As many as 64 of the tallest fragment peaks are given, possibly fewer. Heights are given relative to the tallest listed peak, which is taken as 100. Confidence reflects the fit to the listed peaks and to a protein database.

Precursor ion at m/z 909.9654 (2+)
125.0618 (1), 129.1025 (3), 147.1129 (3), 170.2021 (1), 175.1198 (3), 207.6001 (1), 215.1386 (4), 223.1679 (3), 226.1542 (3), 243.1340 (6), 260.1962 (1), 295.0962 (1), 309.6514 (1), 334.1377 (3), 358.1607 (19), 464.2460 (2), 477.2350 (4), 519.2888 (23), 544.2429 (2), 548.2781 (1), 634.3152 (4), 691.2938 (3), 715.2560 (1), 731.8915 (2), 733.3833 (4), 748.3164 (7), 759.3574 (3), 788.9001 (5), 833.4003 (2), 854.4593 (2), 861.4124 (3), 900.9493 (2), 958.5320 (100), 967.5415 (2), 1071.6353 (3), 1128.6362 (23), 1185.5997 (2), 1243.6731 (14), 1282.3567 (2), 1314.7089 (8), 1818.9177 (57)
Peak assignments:
958.5320	y9
1818.9177	precursor
519.2888	y5
1128.6362	y11
358.1607	b3
1243.6731	y12
1314.7089	y13
748.3164	b7
243.1340	b2
788.9001	y15^2
733.3833	y7
215.1386	a2
634.3152	y6
334.1377	int DFA
691.2938	b6
175.1198	y1
226.1542	int PK
Best hit: IEDFADGLPKVDGSSIR
Chance of being right: 99%
Lower-ranked matches: none
Modifications: none
Error: +0.2 ppm
Cleavages seen: 11 of 16
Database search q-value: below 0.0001
Protein: Glutamate--ammonia ligase (glnA2, A0A060HLL2)
Order not shown by the fragments: I1-E2, P9-K10, G13-I16

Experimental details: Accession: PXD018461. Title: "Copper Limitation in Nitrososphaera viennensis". The sample was obtained from Nitrososphaera viennensis EN76. The sample: strain: EN76; material: cells; treatment: copper limitation (TETA chelator); time: 13 days; extract: TRIzol protein extract. Digestion enzyme: trypsin. Acquisition instrument: Q Exactive Plus. Note that fragments of known charge are reported as if singly charged.